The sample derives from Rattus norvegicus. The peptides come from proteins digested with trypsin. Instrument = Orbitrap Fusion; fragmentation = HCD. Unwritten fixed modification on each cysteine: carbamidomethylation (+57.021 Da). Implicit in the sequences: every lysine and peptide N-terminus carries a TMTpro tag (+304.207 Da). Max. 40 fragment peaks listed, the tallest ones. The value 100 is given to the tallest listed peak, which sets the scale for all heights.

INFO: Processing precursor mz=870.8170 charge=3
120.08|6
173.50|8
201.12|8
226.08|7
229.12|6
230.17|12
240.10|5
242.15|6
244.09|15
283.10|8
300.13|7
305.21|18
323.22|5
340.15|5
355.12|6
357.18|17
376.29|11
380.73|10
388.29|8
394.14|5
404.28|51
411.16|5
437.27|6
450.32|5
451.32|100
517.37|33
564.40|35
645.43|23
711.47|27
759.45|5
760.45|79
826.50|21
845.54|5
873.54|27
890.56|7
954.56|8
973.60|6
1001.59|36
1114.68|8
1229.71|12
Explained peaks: 451.32 (y1 +K), 564.40 (y2 +I), 711.47 (y3 +F), 826.50 (y4 +D), 954.56 (y5 +Q), 404.28 (b1 +V), 517.37 (b2 +L), 645.43 (b3 +Q), 760.45 (b4 +D), 873.54 (b5 +L), 1001.59 (b6 +Q), 1114.68 (b7 +L), 1229.71 (b8 +D), 376.29 (a1), 845.54 (a5), 973.60 (a6), 201.12 (internal DL-CO), 229.12 (internal DL), 242.15 (internal LQ), 244.09 (internal QD), 300.13 (internal QGN), 357.18 (internal LQD), 120.08 (Imm-F), 305.21 (intact tag)
Sequences that fit: {"VLQDLQLDQGNQQDFIK": "99%"}
PTMs: only the fixed ones
Monoisotopic mass: 2609.4310 Da
Share of listed intensity explained: 84%
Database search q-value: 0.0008
Protein match: Leucine zipper transcription factor-like protein 1 (Lztfl1, Q562C6)
Protein positions: 188-204
Taxon: Rattus norvegicus
Order taken from the database: Q9-Q12